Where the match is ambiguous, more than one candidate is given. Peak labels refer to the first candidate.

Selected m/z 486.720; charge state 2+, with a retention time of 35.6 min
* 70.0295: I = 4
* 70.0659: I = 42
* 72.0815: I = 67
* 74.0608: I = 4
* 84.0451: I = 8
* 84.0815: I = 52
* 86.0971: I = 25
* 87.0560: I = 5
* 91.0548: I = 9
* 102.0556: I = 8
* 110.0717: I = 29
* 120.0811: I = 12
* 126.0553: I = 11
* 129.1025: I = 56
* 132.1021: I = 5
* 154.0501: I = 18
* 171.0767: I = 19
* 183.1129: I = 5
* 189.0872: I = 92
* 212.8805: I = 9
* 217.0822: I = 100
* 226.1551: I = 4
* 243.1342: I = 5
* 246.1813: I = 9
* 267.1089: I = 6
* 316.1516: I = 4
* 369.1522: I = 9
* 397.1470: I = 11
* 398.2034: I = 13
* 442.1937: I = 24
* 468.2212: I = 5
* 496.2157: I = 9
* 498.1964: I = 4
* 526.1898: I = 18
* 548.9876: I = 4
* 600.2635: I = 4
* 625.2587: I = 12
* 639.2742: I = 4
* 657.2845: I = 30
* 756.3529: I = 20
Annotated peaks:
72.0815: imm. V
84.0451: imm. E-18
86.0971: imm. L/I
102.0556: imm. E
110.0717: imm. H
132.1021: y1
189.0872: a2
217.0822: b2
243.1342: y2-18
267.1089: internal-HE
316.1516: b3
397.1470: internal-GSDH
398.2034: y3
442.1937: b5-18
600.2635: y5
639.2742: y6-18
657.2845: y6
756.3529: y7
Peptide call: SEVGSDHEL
Match probability: 99%
Calculated mass: 971.4196 Da | Cleavages seen: 5 of 8 | Protein match: Cyclin-dependent kinase 5 activator 1 (CDK5R1, Q15078) | Neutral mass: 971.425 Da | Order not fixed by the main ion series: S1-E2, S5-D6, H7-E8

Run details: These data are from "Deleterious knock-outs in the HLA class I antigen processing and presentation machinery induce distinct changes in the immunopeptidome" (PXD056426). Sample from Homo sapiens. Sample conditions: strain: HAP1; material: cultured cells; extract: HLA class I immunopeptides (W6/32 immunoprecipitation). Keep in mind that nobody digested this sample with a protease before measuring it. MS2 spectra: HCD, acquired on Q Exactive HF.